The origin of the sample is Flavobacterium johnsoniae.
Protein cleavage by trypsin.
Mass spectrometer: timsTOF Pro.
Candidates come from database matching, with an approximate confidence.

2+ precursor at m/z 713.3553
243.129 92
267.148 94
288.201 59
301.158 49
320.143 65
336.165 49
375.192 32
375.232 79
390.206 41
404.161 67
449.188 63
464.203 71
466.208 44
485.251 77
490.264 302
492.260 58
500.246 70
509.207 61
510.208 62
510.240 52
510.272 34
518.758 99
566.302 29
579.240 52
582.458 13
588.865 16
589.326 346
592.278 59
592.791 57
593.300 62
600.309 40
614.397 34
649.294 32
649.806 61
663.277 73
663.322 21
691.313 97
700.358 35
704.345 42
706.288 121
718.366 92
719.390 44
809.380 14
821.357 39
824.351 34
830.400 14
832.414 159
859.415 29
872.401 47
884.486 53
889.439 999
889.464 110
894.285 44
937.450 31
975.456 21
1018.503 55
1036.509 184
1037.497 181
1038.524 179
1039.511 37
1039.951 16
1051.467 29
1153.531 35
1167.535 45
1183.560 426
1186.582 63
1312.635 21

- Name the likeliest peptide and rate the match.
  IEFFGNEVDSIR
Confidence: confident, 99%

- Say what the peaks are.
  y8 889.439; y10 1183.560; y5 589.326; y4 490.264; y9 1036.509; y7 832.414; y9 2+ 518.758; b6-NH3 691.313; y6 718.366; y3 375.232; y2 288.201; y9-H2O 1018.503; y9-NH3 2+ 510.240; y8-NH3 872.401; internal FFGN 466.208; parent-H2O 2+ 704.345; b3 390.206; y6-H2O 700.358; b9 1051.467; y11 1312.635

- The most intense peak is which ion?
  Ion: y8. m/z: 889.439. Corresponds to the last 8 residues (GNEVDSIR), charge 1+.

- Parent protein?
  Transcription-repair-coupling factor (mfd, A0A1J7CSH5), residues 198 to 209.

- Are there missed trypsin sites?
  No missed sites.